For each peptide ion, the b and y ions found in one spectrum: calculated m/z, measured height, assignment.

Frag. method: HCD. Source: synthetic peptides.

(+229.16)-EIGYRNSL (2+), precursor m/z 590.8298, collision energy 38
- 132.1019; 150 y1
- 219.1339; 140 y2
- 333.1768; 40 y3
- 359.2128; 1000 b1
- 424.7450; 750 b5^2
- 472.2969; 380 b2
- 481.7665; 270 b6^2
- 489.2780; 60 y4
- 525.2825; 310 b7^2
- 529.3184; 930 b3
- 652.3413; 50 y5
- 692.3817; 570 b4
- 709.3628; 470 y6
- 822.4468; 590 y7
- 848.4828; 40 b5

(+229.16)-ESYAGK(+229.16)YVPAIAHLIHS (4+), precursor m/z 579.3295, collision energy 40
- 106.0499; 10 y1
- 235.1421; 10 y4^2
- 243.1088; 150 y2
- 303.6715; 40 y5^2
- 339.1901; 30 y6^2
- 356.1928; 50 y3
- 359.2128; 50 b1
- 446.2448; 120 b2
- 469.2769; 40 y4
- 479.7771; 20 y9^2
- 547.8160; 1000 b6^2
- 606.3358; 70 y5
- 609.3082; 210 b3
- 629.3476; 650 b7^2
- 677.3729; 50 y6
- 678.8818; 380 b8^2
- 680.3453; 40 b4
- 727.4082; 20 b9^2
- 737.3668; 20 b5
- 762.9268; 180 b10^2
- 790.4570; 20 y7
- 819.4688; 50 b11^2
- 853.5012; 20 y14^2
- 854.9874; 70 b12^2
- 861.4941; 20 y8
- 958.5469; 40 y9

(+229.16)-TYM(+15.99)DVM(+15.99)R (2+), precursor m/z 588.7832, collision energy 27
- 175.1190; 250 y1
- 322.1544; 20 y2
- 331.2179; 90 b1
- 421.2228; 1000 y3
- 494.2812; 40 b2
- 536.2497; 50 y4
- 641.3166; 30 b3
- 756.3436; 630 b4
- 855.4120; 130 b5
- 1002.4474; 70 b6